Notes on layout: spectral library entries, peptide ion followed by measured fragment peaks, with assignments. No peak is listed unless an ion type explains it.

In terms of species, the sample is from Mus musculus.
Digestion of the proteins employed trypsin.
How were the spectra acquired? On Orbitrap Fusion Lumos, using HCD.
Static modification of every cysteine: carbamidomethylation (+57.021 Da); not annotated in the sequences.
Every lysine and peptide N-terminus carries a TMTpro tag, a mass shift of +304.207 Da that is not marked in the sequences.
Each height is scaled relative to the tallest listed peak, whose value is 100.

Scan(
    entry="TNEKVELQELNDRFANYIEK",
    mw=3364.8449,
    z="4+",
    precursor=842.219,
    mass=[305.215,406.263,451.321,541.329,580.363,590.864,649.348,655.385,672.885,673.386,693.449,711.929,712.430,775.960,776.460,837.971,838.214,838.465,840.476,856.513,970.558,972.511,1029.057,1029.557,1189.650],
    height=[66,25,100,55,75,35,28,82,74,77,47,38,39,27,35,21,76,55,42,26,17,21,21,46,36],
    annotation=["tag ion","b1","y1","b4(2+)","y2","b5(2+)","b3","b6(2+)","y8(2+)","y8(2+) iso1","y3","b7(2+)","b7(2+) iso1","b8(2+)","b8(2+) iso1","prec-NH3(4+)","prec-NH3(4+) iso1","prec-NH3(4+) iso2","b9(2+)","y4","y5","y13(2+)","y14(2+)","y14(2+) iso1","b15-H2O(2+)"]
)
Estimated confidence: confident

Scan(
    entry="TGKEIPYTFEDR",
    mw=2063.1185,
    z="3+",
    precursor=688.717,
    mass=[120.081,158.092,175.119,290.146,305.215,406.261,448.298,512.819,566.260,569.361,667.307,683.040,699.419,749.946,927.422,1040.505,1169.543],
    height=[12,7,100,44,24,16,7,50,9,47,8,10,10,8,61,19,9],
    annotation=["Imm-F","y1-NH3","y1","y2","tag ion","b1","b3(2+)","b4(2+)","y4","b5(2+)","y5","prec-NH3(3+)","b7(2+)","b8(2+)","y7","y8","y9"]
)
Estimated confidence: confident

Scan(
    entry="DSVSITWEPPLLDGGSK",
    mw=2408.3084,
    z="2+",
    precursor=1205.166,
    mass=[420.240,451.322,606.342,652.392,693.374,880.504,907.509,1187.701,1222.626],
    height=[77,50,59,79,78,51,44,100,72],
    annotation=["b1","y1","b3","y4","b4","y6","b6","y9","b8"]
)
Estimated confidence: confident

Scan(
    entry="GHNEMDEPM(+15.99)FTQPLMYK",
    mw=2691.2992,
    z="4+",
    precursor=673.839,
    mass=[110.071,120.081,136.076,250.151,305.215,307.173,371.694,451.320,494.728,499.295,559.250,614.384,745.427,858.505,955.564,988.453,1117.494],
    height=[12,12,35,19,32,24,42,100,19,21,20,88,72,11,21,15,20],
    annotation=["Imm-H","Imm-F","Imm-Y","b2(2+)","tag ion","b3(2+)","b4(2+)","y1","b6(2+)","b2","b7(2+)","y2","y3","y4","y5","b6","b7"]
)
Estimated confidence: probable

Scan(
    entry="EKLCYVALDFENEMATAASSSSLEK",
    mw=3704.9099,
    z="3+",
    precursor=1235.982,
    mass=[305.215,451.320,580.363,651.874,701.405,736.927,793.463,850.474,850.980,954.543,979.638,989.033,1041.576,1046.059,1110.585,1112.603,1284.693,1472.854],
    height=[19,54,40,51,65,51,29,29,100,31,27,34,25,47,42,31,27,28],
    annotation=["tag ion","y1","y2","b5(2+)","b6(2+)","b7(2+)","b8(2+)","y5-NH3","b9(2+)","y6","b3","b11(2+)","y7","b12(2+)","b13(2+)","y8","y10","b7"]
)
Estimated confidence: confident

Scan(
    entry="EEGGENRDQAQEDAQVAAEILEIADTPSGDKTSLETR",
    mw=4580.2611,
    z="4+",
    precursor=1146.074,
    mass=[175.119,201.087,215.139,243.134,272.125,276.167,305.215,356.219,434.256,563.302,569.841,596.282,660.313,695.832,706.376,747.909,759.860,798.432,806.388,824.382,855.947,881.895,891.465,917.411,948.001,972.936,981.442,1030.974,1066.495,1069.074,1102.011,1138.675,1158.028,1166.536,1191.558,1223.084,1344.137,1494.819,1595.851,1710.882,1762.769,1781.919],
    height=[14,7,7,12,7,35,7,10,20,14,34,16,11,11,9,36,27,79,16,19,12,85,15,36,11,8,100,39,39,9,24,12,7,74,7,20,11,30,13,10,9,10],
    annotation=["y1","internal AE","internal EI-CO","internal EI","internal AAE","y2","tag ion","internal EIL","b1","b2","y7(2+)","b8(2+)","b9(2+)","b10(2+)","y6","y11(2+)","b11(2+)","y12(2+)","b5","b12(2+)","y13(2+)","b13(2+)","y14(2+)","b14(2+)","y15(2+)","b15-NH3(2+)","b15(2+)","b16(2+)","b17(2+)","y17(2+)","b18(2+)","y7","b19-NH3(2+)","b19(2+)","b8","b20(2+)","b22(2+)","y11","y12","y13","b13","y14"]
)
Estimated confidence: confident